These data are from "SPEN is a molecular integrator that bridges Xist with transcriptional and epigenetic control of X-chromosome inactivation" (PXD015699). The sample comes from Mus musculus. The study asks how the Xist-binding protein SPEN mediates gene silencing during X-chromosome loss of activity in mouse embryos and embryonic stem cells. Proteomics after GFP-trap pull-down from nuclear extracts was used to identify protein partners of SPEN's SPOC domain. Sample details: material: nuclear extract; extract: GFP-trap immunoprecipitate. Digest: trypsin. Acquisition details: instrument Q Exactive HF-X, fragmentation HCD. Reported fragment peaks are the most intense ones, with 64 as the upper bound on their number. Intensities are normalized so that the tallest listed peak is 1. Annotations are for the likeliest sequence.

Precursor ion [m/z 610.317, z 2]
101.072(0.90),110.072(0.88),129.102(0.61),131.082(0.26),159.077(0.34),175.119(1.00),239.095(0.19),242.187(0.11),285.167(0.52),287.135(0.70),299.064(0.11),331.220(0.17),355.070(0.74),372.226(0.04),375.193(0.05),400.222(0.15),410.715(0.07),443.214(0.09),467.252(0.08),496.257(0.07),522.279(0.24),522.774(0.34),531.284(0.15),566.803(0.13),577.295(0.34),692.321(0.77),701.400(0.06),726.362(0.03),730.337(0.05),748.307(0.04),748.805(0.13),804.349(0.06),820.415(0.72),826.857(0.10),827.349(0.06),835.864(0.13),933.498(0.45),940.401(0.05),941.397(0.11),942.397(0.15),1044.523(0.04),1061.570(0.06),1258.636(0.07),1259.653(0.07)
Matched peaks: 175.12 y1 +R, 577.30 y5, 692.32 y6 +D, 820.42 y7 +K, 410.72 y7^2, 933.50 y8 +L, 467.25 y8^2, 1061.57 y9 +Q, 531.28 y9^2, 566.80 y10^2 +A, 159.08 b2 +SA, 287.14 b3 +Q, 400.22 b4 +L, 1044.52 y9-17, 522.28 y9-18^2, 522.77 y9-17^2, 131.08 a2, 372.23 a4, 242.19 int(LK), 101.07 Q immonium
Putative peptide: SAQLKDTTAER (prob. 99%)
Modified residues: none; Formula: C49H86N16O20; Theoretical neutral mass: 1218.6204 Da; Protein: Cytoskeleton-associated protein 2 (Ckap2, Q3V1H1); Residues: 346-356; Protein's organism: Mus musculus; Measured neutral mass: 1218.619 Da; Order taken from the database: T7-E10